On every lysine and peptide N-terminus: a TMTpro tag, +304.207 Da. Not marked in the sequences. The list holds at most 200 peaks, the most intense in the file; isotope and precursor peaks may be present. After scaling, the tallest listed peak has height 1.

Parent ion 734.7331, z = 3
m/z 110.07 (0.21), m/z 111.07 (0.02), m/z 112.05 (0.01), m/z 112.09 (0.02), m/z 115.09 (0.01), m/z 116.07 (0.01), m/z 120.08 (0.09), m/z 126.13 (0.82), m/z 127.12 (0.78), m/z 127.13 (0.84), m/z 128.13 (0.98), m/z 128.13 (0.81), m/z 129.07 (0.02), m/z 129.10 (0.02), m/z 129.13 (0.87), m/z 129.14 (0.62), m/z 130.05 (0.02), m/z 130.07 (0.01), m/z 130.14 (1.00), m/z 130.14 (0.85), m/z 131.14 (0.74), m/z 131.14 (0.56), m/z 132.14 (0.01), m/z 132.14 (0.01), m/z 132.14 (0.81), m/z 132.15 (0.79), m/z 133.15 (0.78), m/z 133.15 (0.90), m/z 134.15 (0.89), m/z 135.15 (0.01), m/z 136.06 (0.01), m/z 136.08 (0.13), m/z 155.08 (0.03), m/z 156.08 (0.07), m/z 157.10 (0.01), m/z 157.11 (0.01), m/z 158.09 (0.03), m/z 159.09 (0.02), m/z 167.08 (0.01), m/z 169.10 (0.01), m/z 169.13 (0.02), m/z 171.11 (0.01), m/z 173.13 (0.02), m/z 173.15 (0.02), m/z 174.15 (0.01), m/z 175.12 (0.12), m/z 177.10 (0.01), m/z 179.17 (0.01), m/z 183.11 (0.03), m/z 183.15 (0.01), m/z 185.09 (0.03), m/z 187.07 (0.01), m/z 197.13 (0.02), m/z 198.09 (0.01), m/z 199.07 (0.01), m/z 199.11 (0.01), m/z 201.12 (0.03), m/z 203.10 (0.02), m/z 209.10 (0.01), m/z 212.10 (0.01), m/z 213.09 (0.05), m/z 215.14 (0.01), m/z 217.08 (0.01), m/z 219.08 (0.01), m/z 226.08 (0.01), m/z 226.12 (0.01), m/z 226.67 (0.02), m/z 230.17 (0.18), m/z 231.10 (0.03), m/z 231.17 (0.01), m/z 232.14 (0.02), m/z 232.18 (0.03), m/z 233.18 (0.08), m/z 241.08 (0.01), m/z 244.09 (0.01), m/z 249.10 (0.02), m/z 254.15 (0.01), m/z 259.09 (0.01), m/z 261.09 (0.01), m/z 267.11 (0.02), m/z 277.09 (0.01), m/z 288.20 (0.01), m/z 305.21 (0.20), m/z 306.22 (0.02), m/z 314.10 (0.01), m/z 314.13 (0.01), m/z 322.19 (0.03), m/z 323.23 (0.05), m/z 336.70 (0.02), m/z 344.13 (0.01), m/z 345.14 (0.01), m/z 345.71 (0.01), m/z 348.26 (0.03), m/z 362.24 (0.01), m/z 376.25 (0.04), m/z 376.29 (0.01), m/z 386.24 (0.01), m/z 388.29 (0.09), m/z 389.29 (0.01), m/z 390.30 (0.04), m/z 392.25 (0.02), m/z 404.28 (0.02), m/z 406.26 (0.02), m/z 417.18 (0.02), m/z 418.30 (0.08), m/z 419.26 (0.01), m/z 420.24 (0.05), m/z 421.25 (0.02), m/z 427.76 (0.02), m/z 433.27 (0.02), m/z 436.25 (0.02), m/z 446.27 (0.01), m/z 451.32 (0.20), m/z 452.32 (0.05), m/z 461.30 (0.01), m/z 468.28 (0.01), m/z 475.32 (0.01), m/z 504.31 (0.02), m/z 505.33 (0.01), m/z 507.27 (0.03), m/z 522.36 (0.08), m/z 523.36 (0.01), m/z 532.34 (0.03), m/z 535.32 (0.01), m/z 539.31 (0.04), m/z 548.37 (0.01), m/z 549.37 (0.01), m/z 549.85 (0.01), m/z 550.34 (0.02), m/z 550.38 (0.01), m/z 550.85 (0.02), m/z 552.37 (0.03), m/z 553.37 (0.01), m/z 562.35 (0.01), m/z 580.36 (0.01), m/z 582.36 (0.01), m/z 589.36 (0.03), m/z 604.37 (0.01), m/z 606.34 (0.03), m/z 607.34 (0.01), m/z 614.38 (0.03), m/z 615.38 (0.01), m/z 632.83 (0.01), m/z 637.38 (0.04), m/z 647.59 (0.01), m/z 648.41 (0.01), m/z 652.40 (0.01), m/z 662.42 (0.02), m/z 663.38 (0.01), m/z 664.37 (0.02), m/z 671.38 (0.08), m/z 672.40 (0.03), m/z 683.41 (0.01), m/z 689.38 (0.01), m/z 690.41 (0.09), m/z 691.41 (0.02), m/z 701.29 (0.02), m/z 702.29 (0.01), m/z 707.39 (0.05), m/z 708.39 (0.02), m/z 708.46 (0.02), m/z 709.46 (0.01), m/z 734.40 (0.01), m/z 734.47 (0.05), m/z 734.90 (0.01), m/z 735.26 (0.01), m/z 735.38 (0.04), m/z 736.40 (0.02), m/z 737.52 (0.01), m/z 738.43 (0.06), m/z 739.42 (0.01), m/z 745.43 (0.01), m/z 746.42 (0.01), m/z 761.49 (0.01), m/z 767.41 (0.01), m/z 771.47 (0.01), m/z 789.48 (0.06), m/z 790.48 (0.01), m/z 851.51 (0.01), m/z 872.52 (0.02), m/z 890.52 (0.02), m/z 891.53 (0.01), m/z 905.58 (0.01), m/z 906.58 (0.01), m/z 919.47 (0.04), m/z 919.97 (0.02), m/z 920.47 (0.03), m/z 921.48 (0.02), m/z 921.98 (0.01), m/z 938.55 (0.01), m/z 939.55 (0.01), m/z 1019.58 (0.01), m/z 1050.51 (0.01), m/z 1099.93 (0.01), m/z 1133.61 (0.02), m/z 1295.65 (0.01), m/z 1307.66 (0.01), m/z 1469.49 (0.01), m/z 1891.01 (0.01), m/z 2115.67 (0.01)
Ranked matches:
- INGTVTENMSLTDAK (confidence 0.99)
PTMs: only the fixed ones; Chemical formula: C81[13C]14H162N20[15N]4O32S; Monoisotopic mass: 2201.1859 Da; Matched intensity: 80%; Backbone bonds with an ion: 14 of 14; Precursor neutral mass: 2201.177 Da
Assignments: 126.13 reporter ion | 127.12 reporter ion | 127.13 reporter ion | 128.13 reporter ion | 128.13 reporter ion | 129.13 reporter ion | 129.14 reporter ion | 130.14 reporter ion | 130.14 reporter ion | 131.14 reporter ion | 131.14 reporter ion | 132.14 reporter ion | 132.14 reporter ion | 132.14 reporter ion | 132.15 reporter ion | 133.15 reporter ion | 133.15 reporter ion | 134.15 reporter ion | 135.15 reporter ion | 305.21 whole tag | 306.22 whole tag 13C | 345.14 internal TEN | 390.30 a_1 | 418.30 b_1 | 451.32 y_1 | 452.32 y_1 13C | 505.33 y_2-NH3 | 522.36 y_2 | 523.36 y_2 13C | 532.34 b_2 | 589.36 b_3 | 637.38 y_3 | 662.42 a_4 | 672.40 b_4-H2O | 690.41 b_4 | 691.41 b_4 13C | 738.43 y_4 | 761.49 a_5 | 771.47 b_5-H2O | 789.48 b_5 | 790.48 b_5 13C | 851.51 y_5 | 872.52 b_6-H2O | 890.52 b_6 | 891.53 b_6 13C | 938.55 y_6 | 939.55 y_6 13C | 1019.58 b_7 | 1133.61 b_8 | 1295.65 y_9-NH3

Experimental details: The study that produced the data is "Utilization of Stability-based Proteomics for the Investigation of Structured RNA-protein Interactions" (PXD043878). Sample from Homo sapiens. Experimental condition: strain: LNCaP; material: nuclear lysate. Proteins were digested with trypsin. Peptides were fragmented with HCD and the spectra were recorded on Orbitrap Exploris 480.